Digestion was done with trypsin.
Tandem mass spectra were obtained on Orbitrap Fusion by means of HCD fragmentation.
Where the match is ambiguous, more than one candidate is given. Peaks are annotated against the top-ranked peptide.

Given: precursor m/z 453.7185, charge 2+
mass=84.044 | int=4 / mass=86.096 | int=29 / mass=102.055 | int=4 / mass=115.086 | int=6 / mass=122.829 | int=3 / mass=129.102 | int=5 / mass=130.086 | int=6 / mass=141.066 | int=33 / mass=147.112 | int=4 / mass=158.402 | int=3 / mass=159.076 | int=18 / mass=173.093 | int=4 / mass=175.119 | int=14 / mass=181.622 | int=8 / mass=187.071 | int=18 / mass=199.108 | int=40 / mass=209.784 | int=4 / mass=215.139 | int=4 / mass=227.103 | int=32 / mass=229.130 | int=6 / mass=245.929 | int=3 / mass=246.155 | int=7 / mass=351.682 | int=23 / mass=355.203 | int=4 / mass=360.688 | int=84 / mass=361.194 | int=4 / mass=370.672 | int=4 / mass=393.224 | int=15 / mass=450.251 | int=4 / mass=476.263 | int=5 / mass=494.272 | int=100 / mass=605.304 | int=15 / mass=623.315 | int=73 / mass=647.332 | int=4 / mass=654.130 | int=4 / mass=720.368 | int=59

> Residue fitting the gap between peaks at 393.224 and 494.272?
They sit 101.048 apart, and that matches threonine (T) (residue mass 101.048).

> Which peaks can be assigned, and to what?
175.12	y1
246.16	y2
393.22	y3
494.27	y4
623.32	y5
720.37	y6
360.69	y6++
187.07	b2
229.13	y2-NH3
476.26	y4-H2O
605.30	y5-H2O
351.68	y6-H2O++
159.08	a2
199.11	PE-CO internal
227.10	PE internal
84.04	imm E-H2O
102.06	imm E

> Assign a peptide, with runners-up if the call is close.
ADPETFAR [0.99]

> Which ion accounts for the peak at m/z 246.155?
At m/z 246.155 the ion is y2, which denotes the last 2 residues (AR), charge 1+.

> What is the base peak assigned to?
The peak at m/z 494.272 is assigned to y4, which represents the last 4 residues (TFAR), charge 1+.

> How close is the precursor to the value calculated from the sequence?
A theoretical m/z of 453.7194 puts the error at -2.0 ppm.